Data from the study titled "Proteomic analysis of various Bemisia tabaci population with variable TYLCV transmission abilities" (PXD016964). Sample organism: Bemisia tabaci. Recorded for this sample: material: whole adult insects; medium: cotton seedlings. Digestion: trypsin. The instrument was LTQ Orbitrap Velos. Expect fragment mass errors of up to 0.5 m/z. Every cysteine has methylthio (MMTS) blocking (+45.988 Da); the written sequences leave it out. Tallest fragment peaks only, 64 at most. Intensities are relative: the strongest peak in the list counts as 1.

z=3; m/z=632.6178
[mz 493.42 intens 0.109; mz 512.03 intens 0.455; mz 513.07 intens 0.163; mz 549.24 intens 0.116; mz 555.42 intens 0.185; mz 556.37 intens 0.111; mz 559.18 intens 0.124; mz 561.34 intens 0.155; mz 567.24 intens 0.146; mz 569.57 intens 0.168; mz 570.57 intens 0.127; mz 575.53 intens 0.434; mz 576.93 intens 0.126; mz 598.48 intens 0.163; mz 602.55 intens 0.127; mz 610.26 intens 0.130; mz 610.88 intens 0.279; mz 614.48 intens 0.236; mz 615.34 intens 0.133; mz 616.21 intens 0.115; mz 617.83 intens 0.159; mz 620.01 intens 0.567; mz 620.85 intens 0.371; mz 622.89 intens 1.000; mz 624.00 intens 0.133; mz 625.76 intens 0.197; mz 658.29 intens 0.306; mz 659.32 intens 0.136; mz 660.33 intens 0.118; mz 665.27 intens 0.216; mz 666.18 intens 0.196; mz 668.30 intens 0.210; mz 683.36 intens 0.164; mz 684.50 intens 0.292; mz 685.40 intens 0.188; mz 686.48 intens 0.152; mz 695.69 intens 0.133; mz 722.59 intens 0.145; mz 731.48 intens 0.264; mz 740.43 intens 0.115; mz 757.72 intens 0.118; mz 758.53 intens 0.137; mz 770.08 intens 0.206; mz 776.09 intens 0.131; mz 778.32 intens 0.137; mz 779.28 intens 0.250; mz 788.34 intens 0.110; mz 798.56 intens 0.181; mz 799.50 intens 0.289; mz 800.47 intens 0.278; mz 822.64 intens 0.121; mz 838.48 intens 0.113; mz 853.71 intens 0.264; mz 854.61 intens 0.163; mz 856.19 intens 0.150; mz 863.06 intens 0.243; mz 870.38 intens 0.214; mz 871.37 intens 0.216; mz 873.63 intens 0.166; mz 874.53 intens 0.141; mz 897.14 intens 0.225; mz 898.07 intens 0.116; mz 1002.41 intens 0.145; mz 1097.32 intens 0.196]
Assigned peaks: y11²⁺ = 620.01 | b11-H2O²⁺ = 512.03 | b7 = 658.29 | y6 = 799.50 | b14²⁺ = 665.27 | y5 = 668.30 | y7 = 856.19 | y4 = 567.24 | b7+i = 659.32 | b6 = 559.18 | b12²⁺ or y4-H2O = 549.24 | y14²⁺ = 740.43
Candidates:
- CPAVAAVGPVEGMTDYNR - 0.99
Mods: only the fixed ones
Formula: C79H126N22O26S3
Calculated monoisotopic mass: 1894.8376 Da
Share of listed intensity explained: 22%
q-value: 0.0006
Neutral mass: 1894.832 Da
Order not shown by the fragments: C1-V4, G8-E11, D15-R18